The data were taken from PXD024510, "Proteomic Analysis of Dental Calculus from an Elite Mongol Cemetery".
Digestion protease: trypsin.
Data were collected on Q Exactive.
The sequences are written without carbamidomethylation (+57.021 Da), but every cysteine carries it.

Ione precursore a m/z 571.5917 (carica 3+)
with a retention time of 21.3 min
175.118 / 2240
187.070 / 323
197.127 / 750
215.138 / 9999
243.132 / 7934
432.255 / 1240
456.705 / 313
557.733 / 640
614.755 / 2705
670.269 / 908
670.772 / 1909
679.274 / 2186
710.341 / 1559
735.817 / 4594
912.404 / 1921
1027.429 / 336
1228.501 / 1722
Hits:
- LEIENSDSDYDREK, 99%
Modifications: none
Molecular formula: C70H109N19O31
Theoretical neutral mass: 1711.7537 Da
Precursor error: -0.2 ppm
Residues whose order the peaks leave open: L1-E2, S8-D9, Y10-D11, R12-K14
Assignments: {"432.26": "y3", "710.34": "y5", "912.40": "y7", "456.71": "y7++", "1027.43": "y8", "557.73": "y9++", "1228.50": "y10", "614.76": "y10++", "679.27": "y11++", "735.82": "y12++", "243.13": "b2", "670.27": "y11-H2O++", "215.14": "a2"}